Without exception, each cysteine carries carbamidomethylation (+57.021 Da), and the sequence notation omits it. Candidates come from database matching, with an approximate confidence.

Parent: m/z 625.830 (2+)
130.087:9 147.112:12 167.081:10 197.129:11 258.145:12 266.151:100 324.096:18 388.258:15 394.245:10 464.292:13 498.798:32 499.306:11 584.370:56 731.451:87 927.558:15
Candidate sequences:
  VGS[+79.9663]PVFPVIQK	99%
Modifications: phosphorylation on S3
Chemical formula: C56H92N13O17P
Calculated mass: 1249.6472 Da
Source protein: DUF3402 domain-containing protein (farl-11, A0A1D3PCL0)
Residues: 495-505
Species: Caenorhabditis elegans
Neutral mass: 1249.645 Da
Order not shown by the fragments: V1-S3, P4-V5, P7-V8, I9-Q10
Marked peaks: 147.112 y1, 388.258 y3, 584.370 y5, 731.451 y6, 927.558 y8, 464.292 y8++, 324.096 b3, 130.087 y1-NH3, 258.145 y2-NH3, 498.798 y9-H3PO4++, 197.129 int(PV)

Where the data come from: Sample: Caenorhabditis elegans. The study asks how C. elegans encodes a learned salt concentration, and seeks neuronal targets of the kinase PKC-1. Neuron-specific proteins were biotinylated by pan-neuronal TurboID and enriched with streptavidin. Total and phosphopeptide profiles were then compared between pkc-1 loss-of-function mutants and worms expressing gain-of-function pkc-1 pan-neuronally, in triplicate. Experimental condition: material: whole animals, neuronal proteins labelled by TurboID; genotype: pan-neuronal pkc-1(A160E) gain of function; pan-neuronal TurboID; time: young adult; extract: streptavidin-enriched proteins, phosphopeptides. Enzymatic digestion was performed using trypsin. Recorded with HCD fragmentation (instrument: Q Exactive HF).